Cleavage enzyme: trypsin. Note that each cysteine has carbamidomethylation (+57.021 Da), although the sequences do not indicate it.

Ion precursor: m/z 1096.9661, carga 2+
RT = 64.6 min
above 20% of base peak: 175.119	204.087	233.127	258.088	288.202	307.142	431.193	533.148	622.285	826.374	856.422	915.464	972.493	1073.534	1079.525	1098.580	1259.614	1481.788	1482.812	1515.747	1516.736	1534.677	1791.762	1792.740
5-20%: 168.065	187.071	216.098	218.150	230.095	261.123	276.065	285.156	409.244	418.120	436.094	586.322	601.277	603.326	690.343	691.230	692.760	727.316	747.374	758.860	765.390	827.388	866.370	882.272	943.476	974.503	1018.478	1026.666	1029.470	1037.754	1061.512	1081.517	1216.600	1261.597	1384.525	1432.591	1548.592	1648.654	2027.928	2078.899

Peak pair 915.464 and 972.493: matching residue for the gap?
Difference 57.029, in line with glycine (G) (residue mass 57.021).

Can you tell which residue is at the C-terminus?
K = lysine.

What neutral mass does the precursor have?
2191.918 Da, found by subtracting 1.00728 from the m/z and multiplying the difference by 2.

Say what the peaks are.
{"216.098": "b3", "409.244": "y3", "418.120": "internal-PCC", "436.094": "internal-CCD", "533.148": "internal-PCCD", "603.326": "y5", "747.374": "y7", "915.464": "y9", "972.493": "y10", "1073.534": "y11", "1259.614": "y12", "1534.677": "y14", "1791.762": "y16"}

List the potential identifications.
AGSGEPCCDWTGPAGSGHYVK
Estimated confidence: probable, 90%

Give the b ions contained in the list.
b3.

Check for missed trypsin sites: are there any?
Zero missed sites.

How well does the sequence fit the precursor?
Against the calculated m/z of 1096.9598, the error is +5.7 ppm.